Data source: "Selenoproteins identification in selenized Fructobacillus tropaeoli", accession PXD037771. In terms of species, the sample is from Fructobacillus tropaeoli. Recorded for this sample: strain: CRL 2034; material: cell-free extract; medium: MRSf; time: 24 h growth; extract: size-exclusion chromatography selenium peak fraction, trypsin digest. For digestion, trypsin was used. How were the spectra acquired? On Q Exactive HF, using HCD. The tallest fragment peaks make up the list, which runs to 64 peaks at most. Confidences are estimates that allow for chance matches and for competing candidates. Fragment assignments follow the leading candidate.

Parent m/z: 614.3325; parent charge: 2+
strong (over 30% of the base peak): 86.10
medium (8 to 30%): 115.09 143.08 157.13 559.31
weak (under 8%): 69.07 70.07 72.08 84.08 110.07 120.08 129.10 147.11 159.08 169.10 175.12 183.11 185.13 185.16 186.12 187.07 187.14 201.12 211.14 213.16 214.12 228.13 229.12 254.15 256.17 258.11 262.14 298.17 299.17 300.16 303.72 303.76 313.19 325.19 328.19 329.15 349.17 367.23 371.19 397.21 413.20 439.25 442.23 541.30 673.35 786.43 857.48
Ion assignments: 70.07 (Imm-P), 84.08 (Imm-K-NH3), 86.10 (Imm-L/I), 115.09 (a2), 129.10 (y1-H2O), 143.08 (b2), 147.11 (y1), 157.13 (internal-AI-CO), 159.08 (internal-DA-CO), 183.11 (internal-LS-H2O), 185.13 (internal-AI), 187.07 (internal-DA), 201.12 (internal-LS), 211.14 (internal-PL), 228.13 (internal-LN), 229.12 (internal-ID), 256.17 (b3), 262.14 (y2), 298.17 (internal-PLS), 299.17 (internal-ALN), 300.16 (internal-AID), 325.19 (internal-LNP), 349.17 (y3), 371.19 (b4), 413.20 (internal-PLSD), 442.23 (b5), 541.30 (y5-H2O), 559.31 (y5), 673.35 (y6), 786.43 (y7), 857.48 (y8)
Call: AAIDALNPLSDK (very strong, 99%)
Modified residues: none
Elemental formula: C53H90N14O19
Monoisotopic mass: 1226.6507 Da
Precursor error: -0.2 ppm
Backbone bonds with an ion: 9 of 11
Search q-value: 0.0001
Stretches of unproven order: P8-L9